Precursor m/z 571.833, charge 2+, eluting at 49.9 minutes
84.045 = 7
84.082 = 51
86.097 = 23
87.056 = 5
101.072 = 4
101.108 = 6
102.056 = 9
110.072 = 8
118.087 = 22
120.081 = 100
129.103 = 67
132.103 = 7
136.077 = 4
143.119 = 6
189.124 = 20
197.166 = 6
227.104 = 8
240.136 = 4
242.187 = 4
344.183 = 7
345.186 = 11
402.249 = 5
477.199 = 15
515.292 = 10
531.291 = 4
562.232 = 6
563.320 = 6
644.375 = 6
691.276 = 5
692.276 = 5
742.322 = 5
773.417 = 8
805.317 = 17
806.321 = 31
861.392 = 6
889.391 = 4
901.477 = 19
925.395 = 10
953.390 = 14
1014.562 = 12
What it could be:
1. KLQELENRL | 99%
Modified residues: none
Molecular formula: C49H87N15O16
Intensity explained: 31%
Protein's organism: Homo sapiens
Fragment ions: 84.045 [immonium E-H2O], 84.082 [immonium K-NH3], 86.097 [immonium L/I], 87.056 [immonium N], 101.072 [immonium Q], 101.108 [a1], 102.056 [immonium E], 132.103 [y1], 242.187 [b2], 402.249 [y3], 531.291 [y4], 563.320 [p-NH3²⁺], 644.375 [y5], 773.417 [y6], 901.477 [y7], 1014.562 [y8]

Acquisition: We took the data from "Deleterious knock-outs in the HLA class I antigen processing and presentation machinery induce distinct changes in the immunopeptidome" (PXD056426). Source species: Homo sapiens. Recorded for this sample: strain: HAP1; material: cultured cells; extract: HLA class I immunopeptides (W6/32 immunoprecipitation). Digestion protocol: none (no protease). The mass spectrometer used was Q Exactive HF, with HCD as the fragmentation method.